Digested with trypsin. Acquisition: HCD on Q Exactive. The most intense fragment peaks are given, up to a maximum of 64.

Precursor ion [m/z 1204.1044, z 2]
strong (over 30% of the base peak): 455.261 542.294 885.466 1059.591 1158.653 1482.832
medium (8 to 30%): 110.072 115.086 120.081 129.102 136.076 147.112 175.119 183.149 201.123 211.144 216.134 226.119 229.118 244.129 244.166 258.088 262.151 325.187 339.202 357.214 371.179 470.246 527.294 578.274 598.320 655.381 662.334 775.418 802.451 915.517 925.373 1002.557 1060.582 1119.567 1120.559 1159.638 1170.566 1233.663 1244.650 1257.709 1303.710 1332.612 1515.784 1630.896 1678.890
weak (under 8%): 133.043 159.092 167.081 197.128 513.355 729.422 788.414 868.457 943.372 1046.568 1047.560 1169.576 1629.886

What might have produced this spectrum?
ISGEC(+57.02)GSSFPQVVGSLFLSPGGPK
ID confidence: 99%

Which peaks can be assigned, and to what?
- y1, 147.112
- y2, 244.166
- y5, 455.261
- y6, 542.294
- y7, 655.381
- y8, 802.451
- y9, 915.517
- y10, 1002.557
- y11, 1059.591
- y12, 1158.653
- y13, 1257.709
- y15, 1482.832
- y16, 1629.886
- b2, 201.123
- b9, 925.373
- y1-H2O, 129.102
- int VGS-H2O, 226.119
- int VGS, 244.129
- int PQV, 325.187
- int VGSL, 357.214
- imm F, 120.081
- imm C(cam), 133.043
- y16+i, 1630.896

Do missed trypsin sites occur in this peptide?
Zero missed sites.

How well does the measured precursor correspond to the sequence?
Referenced to the computed m/z of 1204.1017, the error is +2.2 ppm.

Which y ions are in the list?
y1, y2, y5, y6, y7, y8, y9, y10, y11, y12, y13, y15 and y16.

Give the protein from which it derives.
HAUS augmin-like complex subunit 6 (HAUS6, Q7Z4H7), residues 100 to 123.